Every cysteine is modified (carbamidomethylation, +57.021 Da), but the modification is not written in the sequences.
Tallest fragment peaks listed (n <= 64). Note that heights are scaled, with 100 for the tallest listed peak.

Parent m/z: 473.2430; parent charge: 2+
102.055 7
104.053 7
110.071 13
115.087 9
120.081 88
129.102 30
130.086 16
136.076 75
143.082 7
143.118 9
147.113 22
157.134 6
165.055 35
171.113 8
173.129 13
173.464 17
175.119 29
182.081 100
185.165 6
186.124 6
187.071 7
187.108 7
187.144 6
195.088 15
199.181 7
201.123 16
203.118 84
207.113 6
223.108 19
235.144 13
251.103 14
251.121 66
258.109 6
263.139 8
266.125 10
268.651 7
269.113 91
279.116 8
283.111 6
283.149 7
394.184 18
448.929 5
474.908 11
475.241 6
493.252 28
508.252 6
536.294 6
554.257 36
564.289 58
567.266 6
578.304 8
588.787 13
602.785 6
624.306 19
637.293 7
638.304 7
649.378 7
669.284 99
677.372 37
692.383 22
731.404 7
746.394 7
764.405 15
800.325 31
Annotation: y_1 +Y (182.081); y_2 +S (269.113); b_2 +GH (195.088); b_3 +A (266.125); b_4 +Q (394.184); b_5 +V (493.252); b_6 +A (564.289); b_7 +L (677.372); b_8 +S (764.405); y_2-H2O (251.103); b_5-H2O (475.241); b_8-H2O (746.394); a_6 (536.294); a_7 (649.378); imm. H (110.071); imm. Y (136.076)
Call: GHAQVALSY
Confidence: 99%
Formula: C42H64N12O13
Calculated monoisotopic mass: 944.4716 Da
Intensity explained: 37%
Bond coverage: 7 of 8

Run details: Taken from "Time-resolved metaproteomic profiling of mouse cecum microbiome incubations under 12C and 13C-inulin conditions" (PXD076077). Proteins were subjected to digestion with trypsin. Acquisition details: instrument Orbitrap Fusion, fragmentation HCD.